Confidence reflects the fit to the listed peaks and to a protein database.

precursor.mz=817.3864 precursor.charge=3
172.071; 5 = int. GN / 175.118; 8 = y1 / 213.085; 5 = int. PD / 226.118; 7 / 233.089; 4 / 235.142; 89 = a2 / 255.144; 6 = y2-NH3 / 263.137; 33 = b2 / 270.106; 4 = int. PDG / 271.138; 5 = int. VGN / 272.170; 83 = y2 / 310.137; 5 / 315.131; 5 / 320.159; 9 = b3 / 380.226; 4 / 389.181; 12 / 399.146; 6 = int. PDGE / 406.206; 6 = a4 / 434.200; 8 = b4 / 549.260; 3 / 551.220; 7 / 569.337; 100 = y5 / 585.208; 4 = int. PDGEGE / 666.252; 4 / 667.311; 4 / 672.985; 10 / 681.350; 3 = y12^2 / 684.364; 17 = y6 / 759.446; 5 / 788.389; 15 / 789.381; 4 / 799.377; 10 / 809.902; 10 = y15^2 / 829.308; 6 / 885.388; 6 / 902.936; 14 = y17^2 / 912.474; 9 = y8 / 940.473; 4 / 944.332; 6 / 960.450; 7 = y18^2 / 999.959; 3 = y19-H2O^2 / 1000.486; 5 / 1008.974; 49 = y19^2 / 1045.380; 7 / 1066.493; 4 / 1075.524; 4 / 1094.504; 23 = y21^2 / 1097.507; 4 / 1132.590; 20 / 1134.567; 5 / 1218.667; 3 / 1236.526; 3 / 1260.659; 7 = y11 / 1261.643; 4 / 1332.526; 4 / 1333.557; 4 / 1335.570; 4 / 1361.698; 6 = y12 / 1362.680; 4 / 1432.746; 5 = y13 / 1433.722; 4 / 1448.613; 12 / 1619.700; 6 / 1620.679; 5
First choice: YVGNPDGEGEATKGYLDDPTVPR, probability 0.99
PTMs: none | Molecular formula: C106H160N28O39 | Calculated mass: 2449.1397 Da | Precursor mass error: -1.0 ppm | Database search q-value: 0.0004 | From protein: Glucose-6-phosphate 1-dehydrogenase (G6PD, P11413) | Position in protein: 308-330 | Cleavage: one end was not made by the enzyme | Order not fixed by the main ion series: Y1-V2, G7-E8, G9-E10, K13-Y15, L16-D17, P19-V21

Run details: Sample origin: Homo sapiens. Sample details: strain: HepG2; material: cell lysate; genotype: stable expression of FLAG-tagged CAD; treatment: pull-down with bait FLAG-CAD; extract: anti-FLAG M2 affinity purification, on-bead tryptic digest. The digesting enzyme was trypsin. Setup: Q Exactive, HCD.